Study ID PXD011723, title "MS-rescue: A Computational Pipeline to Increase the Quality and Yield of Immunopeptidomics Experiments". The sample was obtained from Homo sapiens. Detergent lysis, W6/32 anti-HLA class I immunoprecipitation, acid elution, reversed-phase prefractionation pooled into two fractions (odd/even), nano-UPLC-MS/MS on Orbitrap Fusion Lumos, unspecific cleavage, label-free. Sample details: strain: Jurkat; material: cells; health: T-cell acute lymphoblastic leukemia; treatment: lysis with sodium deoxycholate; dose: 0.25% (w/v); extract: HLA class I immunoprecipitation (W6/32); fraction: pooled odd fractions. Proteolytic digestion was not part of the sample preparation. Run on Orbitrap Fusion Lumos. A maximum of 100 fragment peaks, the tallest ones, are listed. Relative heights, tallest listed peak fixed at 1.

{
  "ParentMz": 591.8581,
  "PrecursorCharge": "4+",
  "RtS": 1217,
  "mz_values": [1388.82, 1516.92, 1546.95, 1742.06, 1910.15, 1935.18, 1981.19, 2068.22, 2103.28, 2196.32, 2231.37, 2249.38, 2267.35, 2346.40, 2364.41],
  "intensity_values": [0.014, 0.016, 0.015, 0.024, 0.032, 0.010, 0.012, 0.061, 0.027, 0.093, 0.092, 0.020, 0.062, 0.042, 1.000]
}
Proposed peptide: PAKSAPAPKKGSKKAVTKAQKKD
How sure: 99%
Calculated monoisotopic mass: 2363.4013 Da | Precursor error: +0.9 ppm | Bond coverage: 11 of 22 | Order not shown by the fragments: P6-A7, P8-K9, G11-V16, T17-K21
Ions assigned: [(2364.41, "prec"), (2196.32, "y21"), (2231.37, "b22"), (2267.35, "y22"), (2068.22, "y20"), (1910.15, "y18"), (2103.28, "b21"), (1742.06, "y16"), (1516.92, "y14"), (1546.95, "b16"), (1388.82, "y13"), (1981.19, "y19")]